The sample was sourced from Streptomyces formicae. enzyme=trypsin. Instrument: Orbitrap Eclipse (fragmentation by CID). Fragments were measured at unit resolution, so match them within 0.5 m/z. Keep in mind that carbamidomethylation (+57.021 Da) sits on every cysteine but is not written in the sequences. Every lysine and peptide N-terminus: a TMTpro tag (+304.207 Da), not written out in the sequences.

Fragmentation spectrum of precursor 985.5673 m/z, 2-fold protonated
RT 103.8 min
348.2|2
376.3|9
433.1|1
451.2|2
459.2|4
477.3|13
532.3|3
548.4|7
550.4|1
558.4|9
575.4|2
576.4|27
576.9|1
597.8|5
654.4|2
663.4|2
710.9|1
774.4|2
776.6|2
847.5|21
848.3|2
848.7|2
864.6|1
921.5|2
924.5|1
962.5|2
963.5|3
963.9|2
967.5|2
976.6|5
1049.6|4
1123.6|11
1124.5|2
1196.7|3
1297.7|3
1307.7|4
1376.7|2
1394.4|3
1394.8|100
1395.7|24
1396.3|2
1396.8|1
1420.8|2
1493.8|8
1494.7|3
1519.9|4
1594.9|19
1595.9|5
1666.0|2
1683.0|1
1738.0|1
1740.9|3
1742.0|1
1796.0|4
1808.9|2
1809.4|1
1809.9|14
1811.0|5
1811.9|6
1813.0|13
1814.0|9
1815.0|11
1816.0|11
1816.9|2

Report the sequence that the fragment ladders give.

The precursor's neutral mass is 1969.120 Da, given m/z 985.5673 and charge 2+.

Take water plus a proton (19.018) as the start and read the y series from the C-terminus:
y? 451.2: +432.2 = perhaps K(+304.21)
y? 550.4: +99.2 = V
y? 663.4: +113.0 = L/I
y? 776.6: +113.2 = L/I
y? 847.5: +70.9 = A
y? 1049.6: +202.1 = a gap that could be A + M, or D + S, or T + T
y? 1196.7: +147.1 = F
y? 1297.7: +101.0 = T
y? 1394.8: +97.1 = P
y? 1493.8: +99.0 = V
y? 1594.9: +101.1 = T
MH+ exceeds the last y ion by 375.2, corresponding to A with the terminal +304.21

Series: b; read from: N-terminus; start: a proton (1.007):
b1 376.3: +375.3 = A with the terminal +304.21
b2 477.3: +101.0 = T
b3 576.4: +99.1 = V
b5 774.4: +198.0 = a gap that could be P + T, or V + V
b6 921.5: +147.1 = F
b8 1123.6: +202.1 = a gap that could be A + M, or D + S, or T + T
b10 1307.7: +184.1 = a gap that could be A + L/I, or P + S
b11 1420.8: +113.1 = L/I
b12 1519.9: +99.1 = V
b13 1683.0: +163.1 = Y
b14 1796.0: +113.0 = L/I
Gap from the last b ion to MH+ - H2O: 156.1 = R

Result: ATVPTF<gap 202.1>ALLVYLR, incomplete where a mass is shown. I and L are not distinguished.

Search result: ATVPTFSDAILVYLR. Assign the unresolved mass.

SD accounts for the 202.1 gap (calc. 202.059).
The peptide's calculated mass is 1969.121 Da.

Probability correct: 0.99
Peaks accounted for:
348.2	a1
376.3	b1
451.2	y3
459.2	b2-H2O
477.3	b2
532.3	y4-H2O
548.4	a3
550.4	y4
558.4	b3-H2O
576.4	b3
663.4	y5
774.4	b5
776.6	y6
847.5	y7
921.5	b6
976.6	prec-H2O 2+
1049.6	y9
1123.6	b8
1124.5	b8 13C
1196.7	y10
1297.7	y11
1307.7	b10
1376.7	y12-H2O
1394.8	y12
1395.7	y12 13C
1420.8	b11
1493.8	y13
1494.7	y13 13C
1519.9	b12
1594.9	y14
1595.9	y14 13C
1666.0	b13-NH3
1683.0	b13
1796.0	b14